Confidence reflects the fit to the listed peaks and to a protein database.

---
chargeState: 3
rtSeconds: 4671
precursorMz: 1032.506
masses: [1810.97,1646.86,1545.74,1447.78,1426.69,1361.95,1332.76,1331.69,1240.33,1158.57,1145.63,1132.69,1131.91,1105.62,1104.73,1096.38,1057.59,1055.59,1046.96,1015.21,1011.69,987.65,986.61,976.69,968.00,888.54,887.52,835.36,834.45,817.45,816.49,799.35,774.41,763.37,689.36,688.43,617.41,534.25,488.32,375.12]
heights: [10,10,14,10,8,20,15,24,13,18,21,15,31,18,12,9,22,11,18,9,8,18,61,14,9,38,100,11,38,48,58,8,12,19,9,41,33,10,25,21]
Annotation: y3 = 375.12, y4 = 488.32, y5 = 617.41, y6 = 688.43, y7 = 816.49, y8 = 887.52, y9 = 986.61, y10 = 1057.59, y20++ = 1131.91, b5 = 534.25, b7 = 763.37, b8 = 834.45, b11 = 1145.63, b12 = 1331.69, b14 = 1545.74, b15 = 1646.86, b19++ = 1055.59, b23++ = 1240.33, y6 iso1 = 689.36, b8 iso1 = 835.36, y8 iso1 = 888.54, y9 iso1 = 987.65, b12 iso1 = 1332.76
Proposed sequence: GEAYLNDAPTLWDVTYQTAVAQAELEAR
Probability correct: 99%
Lower-ranked matches: none close
Modifications: none; Explained intensity: 72%; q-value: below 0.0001; Observed mass: 3094.496 Da; Order taken from the database: G1-L5, N6-D7, P9-L11, D13-V14, Y16-T18, E26-R28

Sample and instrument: The analysed material came from Cutibacterium granulosum DSM 20700. Digestion protease: trypsin. Peptides were fragmented with CID and the spectra were recorded on Orbitrap Fusion Lumos. Fragment m/z values are accurate only to about 0.5.